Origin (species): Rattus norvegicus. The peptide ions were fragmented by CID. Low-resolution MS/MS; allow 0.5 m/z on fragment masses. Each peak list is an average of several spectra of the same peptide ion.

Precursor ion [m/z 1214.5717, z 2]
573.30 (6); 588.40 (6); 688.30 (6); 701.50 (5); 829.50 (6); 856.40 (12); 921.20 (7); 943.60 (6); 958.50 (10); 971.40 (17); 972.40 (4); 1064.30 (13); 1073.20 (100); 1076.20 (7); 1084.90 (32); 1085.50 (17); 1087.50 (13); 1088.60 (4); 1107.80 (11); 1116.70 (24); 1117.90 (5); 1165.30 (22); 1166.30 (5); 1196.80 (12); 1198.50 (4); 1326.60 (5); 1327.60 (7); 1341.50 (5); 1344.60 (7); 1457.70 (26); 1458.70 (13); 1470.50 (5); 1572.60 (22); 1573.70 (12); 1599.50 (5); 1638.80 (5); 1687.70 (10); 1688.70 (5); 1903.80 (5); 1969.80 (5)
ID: VPSPGSSEDDLQEEEQLEQAIK
Probability: 99%
Elemental formula: C101H162N26O43; Taxon: Rattus norvegicus
Fragment ions: {"588.40": "y_5", "701.50": "y_6", "829.50": "y_7", "958.50": "y_8", "1087.50": "y_9", "1344.60": "y_11", "1457.70": "y_12", "1572.60": "y_13", "1687.70": "y_14", "1903.80": "y_16", "1073.20": "y_19(2+)", "1116.70": "y_20(2+)", "1165.30": "y_21(2+)", "856.40": "b_9", "971.40": "b_10", "1341.50": "b_13", "1470.50": "b_14", "1599.50": "b_15", "1969.80": "b_18", "1198.50": "y_10-18", "1326.60": "y_11-18", "1327.60": "y_11-17", "972.40": "b_10 iso1", "1088.60": "y_9 iso1", "1458.70": "y_12 iso1", "1573.70": "y_13 iso1", "1688.70": "y_14 iso1"}